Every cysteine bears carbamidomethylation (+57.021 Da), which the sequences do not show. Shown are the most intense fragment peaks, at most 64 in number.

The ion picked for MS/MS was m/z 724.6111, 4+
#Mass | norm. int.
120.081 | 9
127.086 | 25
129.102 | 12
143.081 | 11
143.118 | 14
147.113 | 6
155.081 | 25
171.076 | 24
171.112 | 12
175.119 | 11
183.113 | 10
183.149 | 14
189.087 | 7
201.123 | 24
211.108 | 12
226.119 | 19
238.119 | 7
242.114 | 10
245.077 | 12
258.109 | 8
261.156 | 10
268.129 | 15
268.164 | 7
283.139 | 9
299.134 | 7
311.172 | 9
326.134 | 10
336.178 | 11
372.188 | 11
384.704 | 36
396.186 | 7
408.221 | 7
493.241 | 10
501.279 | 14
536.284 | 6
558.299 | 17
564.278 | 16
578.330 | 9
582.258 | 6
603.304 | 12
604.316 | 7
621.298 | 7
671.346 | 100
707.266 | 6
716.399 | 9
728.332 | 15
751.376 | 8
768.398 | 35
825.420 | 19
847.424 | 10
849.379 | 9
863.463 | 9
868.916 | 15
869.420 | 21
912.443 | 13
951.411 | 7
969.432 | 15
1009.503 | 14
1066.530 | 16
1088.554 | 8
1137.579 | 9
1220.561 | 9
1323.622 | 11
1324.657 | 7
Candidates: {"GLTGPIGPP[Oxidation]GPAGAP[Oxidation]GDKGEAGPSGPP[Oxidation]GPTGAR": "less likely, 35%", "anything else": "more likely than not, 65%"}
Precursor neutral mass: 2894.415 Da
Assignments:
ion	m/z
y1	175.119
y5	501.279
y6	558.299
y7	671.346
y7^2	336.178
y8	768.398
y8^2	384.704
y9	825.420
y10	912.443
y11	1009.503
y12	1066.530
y13	1137.579
y15	1323.622
y19^2	868.916
b2	171.112
b10	863.463
y8-NH3	751.376
b4-H2O	311.172
b5-H2O	408.221
b7-H2O	578.330
a2	143.118
internal GP-CO	127.086
internal P[Oxidation]G-CO	143.081
internal GP	155.081
internal P[Oxidation]G	171.076
internal PP[Oxidation]-CO	183.113
internal PP[Oxidation]	211.108
internal GPA	226.119
internal GAP[Oxidation]	242.114
internal GEA	258.109
internal GPP[Oxidation]	268.129
internal GPI	268.164
internal GPAG	283.139
internal GAP[Oxidation]G	299.134
internal P[Oxidation]GPAG	396.186
internal PP[Oxidation]GPAG	493.241
y19^2+i	869.420

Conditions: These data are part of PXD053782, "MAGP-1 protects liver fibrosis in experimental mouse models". Taxonomy: Mus musculus. Conditions of this sample: material: liver extracellular matrix scaffold; genotype: wild type (Mfap2+/+ littermate); treatment: carbon tetrachloride (CCl4) injection; time: 8 weeks of CCl4; extract: decellularized insoluble matrix, in-solution digest. The digesting enzyme was trypsin. Mass spectrometer: LTQ Orbitrap Elite. Fragmentation method: HCD.